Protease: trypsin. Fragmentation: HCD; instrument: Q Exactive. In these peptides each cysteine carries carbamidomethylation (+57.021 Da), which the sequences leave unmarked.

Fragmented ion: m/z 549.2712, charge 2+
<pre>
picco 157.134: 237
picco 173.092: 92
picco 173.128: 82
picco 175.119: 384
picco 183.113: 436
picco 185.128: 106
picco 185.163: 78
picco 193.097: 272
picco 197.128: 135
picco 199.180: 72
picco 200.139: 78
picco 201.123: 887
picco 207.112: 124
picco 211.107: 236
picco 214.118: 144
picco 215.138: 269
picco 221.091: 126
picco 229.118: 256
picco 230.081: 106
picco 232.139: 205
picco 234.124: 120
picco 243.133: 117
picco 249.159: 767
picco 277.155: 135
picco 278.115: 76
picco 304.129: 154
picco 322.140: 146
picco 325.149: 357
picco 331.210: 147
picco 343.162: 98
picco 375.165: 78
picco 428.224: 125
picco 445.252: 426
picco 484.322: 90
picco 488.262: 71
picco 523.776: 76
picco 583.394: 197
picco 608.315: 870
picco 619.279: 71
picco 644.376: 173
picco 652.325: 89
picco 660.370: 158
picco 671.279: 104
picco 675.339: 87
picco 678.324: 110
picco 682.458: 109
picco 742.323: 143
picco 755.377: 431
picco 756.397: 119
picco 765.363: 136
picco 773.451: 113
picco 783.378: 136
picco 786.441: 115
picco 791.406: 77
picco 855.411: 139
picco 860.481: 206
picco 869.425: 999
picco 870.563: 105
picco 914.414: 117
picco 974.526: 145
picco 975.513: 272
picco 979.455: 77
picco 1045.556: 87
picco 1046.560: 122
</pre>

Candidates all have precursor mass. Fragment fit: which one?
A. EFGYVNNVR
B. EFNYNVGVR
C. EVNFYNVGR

Result: C, EVNFYNVGR. How many b and y ions does each candidate match? 1 for A, 2 for B and 9 for C.

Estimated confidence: near certain
Ion assignments:
y1: 175.119
a2: 201.123
b2-H2O: 211.107
int. VN: 214.118
b2: 229.118
y2: 232.139
int. YN: 278.115
b3-H2O: 325.149
y3: 331.210
b3: 343.162
y4-NH3: 428.224
y4: 445.252
y5: 608.315
y6: 755.377
y7: 869.425